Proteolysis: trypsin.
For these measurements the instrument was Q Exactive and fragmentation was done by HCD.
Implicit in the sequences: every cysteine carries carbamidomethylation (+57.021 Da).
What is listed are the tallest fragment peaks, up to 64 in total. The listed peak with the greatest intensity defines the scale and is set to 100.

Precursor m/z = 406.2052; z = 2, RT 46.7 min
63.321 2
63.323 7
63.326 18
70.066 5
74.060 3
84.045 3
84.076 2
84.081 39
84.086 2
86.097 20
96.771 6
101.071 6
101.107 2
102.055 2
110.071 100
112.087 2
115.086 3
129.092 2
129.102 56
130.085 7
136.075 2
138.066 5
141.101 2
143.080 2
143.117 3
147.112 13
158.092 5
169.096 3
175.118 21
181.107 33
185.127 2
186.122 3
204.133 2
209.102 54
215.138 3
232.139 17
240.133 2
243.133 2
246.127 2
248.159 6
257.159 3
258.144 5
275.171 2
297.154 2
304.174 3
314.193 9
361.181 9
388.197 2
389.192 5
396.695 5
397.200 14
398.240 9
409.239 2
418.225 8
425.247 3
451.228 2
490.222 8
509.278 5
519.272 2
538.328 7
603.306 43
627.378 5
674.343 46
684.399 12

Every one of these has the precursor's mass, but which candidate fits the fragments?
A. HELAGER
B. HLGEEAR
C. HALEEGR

HALEEGR, option C. Matches (b and y ions) = 4 for A, 2 for B and 8 for C.

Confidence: secure, 99%
Peak labels:
imm H 110.071
b2+ 209.102
y6+ 674.343
y5+ 603.306
a2+ 181.107
y1+ 175.118
imm L/I 86.097
y2+ 232.139
parent-H2O++ 397.200
y3+ 361.181
y4+ 490.222
y1-NH3+ 158.092
imm E-H2O 84.045
internal-LE-CO 215.138
b3-H2O+ 304.174
imm R-NH3 112.087
b4+ 451.228
internal-LE 243.133
imm E 102.055
internal-AL 185.127
Probably mixed in: KGPAAIQK, charge 2, m/z 406.75; its peaks: y1+ 147.112, b2+ 186.122, y2+ 275.171, b5+ 425.247, b6+ 538.328, y6+ 627.378, y7+ 684.399